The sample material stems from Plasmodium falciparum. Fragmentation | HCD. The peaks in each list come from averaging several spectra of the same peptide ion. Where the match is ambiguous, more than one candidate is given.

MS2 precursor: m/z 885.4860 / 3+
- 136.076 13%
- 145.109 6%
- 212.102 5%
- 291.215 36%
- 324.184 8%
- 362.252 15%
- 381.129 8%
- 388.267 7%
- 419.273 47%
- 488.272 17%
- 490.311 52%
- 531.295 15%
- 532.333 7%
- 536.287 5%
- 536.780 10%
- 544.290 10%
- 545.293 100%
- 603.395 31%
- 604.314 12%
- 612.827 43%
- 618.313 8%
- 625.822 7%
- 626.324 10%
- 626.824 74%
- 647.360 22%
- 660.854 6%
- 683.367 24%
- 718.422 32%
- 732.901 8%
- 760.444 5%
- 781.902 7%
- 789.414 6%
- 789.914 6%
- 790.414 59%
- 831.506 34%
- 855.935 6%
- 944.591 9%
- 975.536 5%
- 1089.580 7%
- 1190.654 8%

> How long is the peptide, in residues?
The peptide has 20 residues.

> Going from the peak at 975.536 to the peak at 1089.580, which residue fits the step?
The interval measures 114.044 and matches asparagine (N), residue mass 114.043.

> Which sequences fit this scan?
{"[+144.1021]-K[+144.1021]DDLTNNYLVDMILDIAGAK[+144.1021]": 0.99}

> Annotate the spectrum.
Imm-Y	136.076
whole tag	145.109
y1	291.215
b3++	324.184
y2	362.252
y3	419.273
b6++	488.272
y4	490.311
b2	532.333
b7-H2O++	536.287
b7-NH3++	536.780
b7++	545.293
y5	603.395
b8-NH3++	618.313
b8++	626.824
b3	647.360
b9++	683.367
y6	718.422
b10++	732.901
b4	760.444
b11-NH3++	781.902
b11++	790.414
y7	831.506
b12++	855.935
y8	944.591
b6	975.536
b7	1089.580
y10	1190.654

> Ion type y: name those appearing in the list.
y1, y2, y3, y4, y5, y6, y7, y8 and y10.